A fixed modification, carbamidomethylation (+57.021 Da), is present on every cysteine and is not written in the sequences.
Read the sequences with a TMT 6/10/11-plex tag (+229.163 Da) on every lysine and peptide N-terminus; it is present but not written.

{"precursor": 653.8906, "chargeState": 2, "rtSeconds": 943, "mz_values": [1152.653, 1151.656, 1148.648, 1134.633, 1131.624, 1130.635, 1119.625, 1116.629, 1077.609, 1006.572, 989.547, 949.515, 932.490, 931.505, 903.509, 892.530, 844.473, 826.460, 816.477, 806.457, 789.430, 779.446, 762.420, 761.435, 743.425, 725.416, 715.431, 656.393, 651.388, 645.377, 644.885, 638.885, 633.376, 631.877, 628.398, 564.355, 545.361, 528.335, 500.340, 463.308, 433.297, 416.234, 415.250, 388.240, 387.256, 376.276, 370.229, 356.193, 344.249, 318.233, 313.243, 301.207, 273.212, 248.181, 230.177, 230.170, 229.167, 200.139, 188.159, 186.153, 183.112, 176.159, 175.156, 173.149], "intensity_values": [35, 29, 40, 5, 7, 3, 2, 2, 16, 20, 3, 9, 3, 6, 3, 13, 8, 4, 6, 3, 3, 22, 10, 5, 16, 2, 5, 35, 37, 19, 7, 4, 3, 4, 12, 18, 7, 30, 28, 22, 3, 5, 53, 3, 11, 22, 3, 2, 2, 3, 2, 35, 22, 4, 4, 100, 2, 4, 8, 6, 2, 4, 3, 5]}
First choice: ANLQSTSK (prob. 0.99)
Chemical formula: C50[13C]8H101N13[15N]2O18
Monoisotopic mass: 1305.7658 Da
Share of listed intensity explained: 71%
Cleavages seen: 7 of 7
Measured neutral mass: 1305.767 Da
Ion assignments: intact tag (230.170) | b2+ (415.250) | y4+ (651.388) | b4+ (656.393) | b1+ (301.207) | b3+ (528.335) | a3+ (500.340) | a1+ (273.212) | y2+ (463.308) | y1+ (376.276) | y5+ (779.446) | y7+ (1006.572) | parent-NH3++ (645.377) | y3+ (564.355) | b5+ (743.425) | y6+ (892.530) | a4+ (628.398) | a2+ (387.256) | y5-NH3+ (762.420) | b6+ (844.473) | parent-H2O++ (644.885) | b7+ (931.505) | a6+ (816.477) | y5-H2O+ (761.435) | a5+ (715.431) | b6-H2O+ (826.460) | a7+ (903.509) | y7-NH3+ (989.547) | y4-H2O+ (633.376) | NLQ internal (356.193) | b5-H2O+ (725.416)

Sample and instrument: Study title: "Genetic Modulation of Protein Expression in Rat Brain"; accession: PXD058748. The sample derives from Rattus norvegicus. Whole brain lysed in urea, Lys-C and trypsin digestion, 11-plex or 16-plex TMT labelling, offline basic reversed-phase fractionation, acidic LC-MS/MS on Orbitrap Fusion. For digestion, trypsin was used. Data were collected with HCD fragmentation on Orbitrap Fusion.